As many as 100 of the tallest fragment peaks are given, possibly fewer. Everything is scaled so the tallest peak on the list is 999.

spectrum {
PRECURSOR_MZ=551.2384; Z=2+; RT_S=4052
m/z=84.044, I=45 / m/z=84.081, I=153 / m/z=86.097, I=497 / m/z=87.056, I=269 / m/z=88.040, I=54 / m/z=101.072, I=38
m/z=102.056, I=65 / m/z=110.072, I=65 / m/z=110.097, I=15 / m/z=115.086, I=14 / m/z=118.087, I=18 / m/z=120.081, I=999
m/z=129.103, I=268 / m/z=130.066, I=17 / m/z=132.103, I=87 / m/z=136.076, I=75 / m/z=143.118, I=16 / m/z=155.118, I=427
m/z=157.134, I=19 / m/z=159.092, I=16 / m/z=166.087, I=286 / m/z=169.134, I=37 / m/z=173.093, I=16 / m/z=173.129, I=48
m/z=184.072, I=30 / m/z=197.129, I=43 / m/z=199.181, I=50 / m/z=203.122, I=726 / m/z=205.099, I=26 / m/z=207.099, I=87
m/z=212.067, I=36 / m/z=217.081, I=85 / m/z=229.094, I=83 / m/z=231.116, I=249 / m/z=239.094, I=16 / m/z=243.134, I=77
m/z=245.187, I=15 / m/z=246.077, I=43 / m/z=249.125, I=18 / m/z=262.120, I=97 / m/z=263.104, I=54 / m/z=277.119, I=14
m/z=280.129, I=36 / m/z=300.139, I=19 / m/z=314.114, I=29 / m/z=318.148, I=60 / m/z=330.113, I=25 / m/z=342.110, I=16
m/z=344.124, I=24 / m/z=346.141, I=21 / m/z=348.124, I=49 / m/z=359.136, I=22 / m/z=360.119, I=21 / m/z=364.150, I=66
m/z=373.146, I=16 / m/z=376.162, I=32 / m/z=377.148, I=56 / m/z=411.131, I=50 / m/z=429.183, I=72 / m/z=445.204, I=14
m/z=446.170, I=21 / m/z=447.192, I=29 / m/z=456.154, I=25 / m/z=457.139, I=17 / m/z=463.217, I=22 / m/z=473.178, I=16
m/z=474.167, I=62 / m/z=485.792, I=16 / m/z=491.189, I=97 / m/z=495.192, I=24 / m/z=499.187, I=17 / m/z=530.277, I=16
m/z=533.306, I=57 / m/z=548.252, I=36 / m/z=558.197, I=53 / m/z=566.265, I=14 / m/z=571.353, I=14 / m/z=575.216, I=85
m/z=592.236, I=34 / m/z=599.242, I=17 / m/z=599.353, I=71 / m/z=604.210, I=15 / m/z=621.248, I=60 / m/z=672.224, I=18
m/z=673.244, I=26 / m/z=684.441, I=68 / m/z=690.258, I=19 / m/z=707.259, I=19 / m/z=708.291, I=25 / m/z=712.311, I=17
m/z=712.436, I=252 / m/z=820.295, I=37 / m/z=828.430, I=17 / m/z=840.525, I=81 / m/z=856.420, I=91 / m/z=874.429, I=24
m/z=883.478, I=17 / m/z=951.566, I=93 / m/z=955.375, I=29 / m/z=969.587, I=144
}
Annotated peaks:
166.087 → y1
280.129 → y2
231.116 → b2
318.148 → b3
447.192 → b4
262.120 → y2-H2O
263.104 → y2-NH3
376.162 → y3-H2O
377.148 → y3-NH3
491.189 → y4-NH3
300.139 → b3-H2O
429.183 → b4-H2O
203.122 → a2
330.113 → int(MSE-H2O)
346.141 → int(SEF-H2O)
348.124 → int(MSE)
364.150 → int(SEF)
495.192 → int(MSEF)
84.044 → immonium E-H2O
87.056 → immonium N
102.056 → immonium E
120.081 → immonium F
Interpretation: VMSEFNNNF
How sure: 99%
Theoretical neutral mass: 1100.4597 Da | Mass error: +2.3 ppm | Intensity explained: 44% | Cleavages seen: 5 of 8 | Observed mass: 1100.462 Da | Order not fixed by the main ion series: V1-M2, F5-N7

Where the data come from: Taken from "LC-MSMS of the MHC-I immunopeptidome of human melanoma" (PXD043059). Species sampled: Homo sapiens. Sample conditions: extract: MHC class I immunoprecipitated peptides. The peptides were analyzed without enzymatic digestion. The experiment used orbitrap as its mass spectrometer.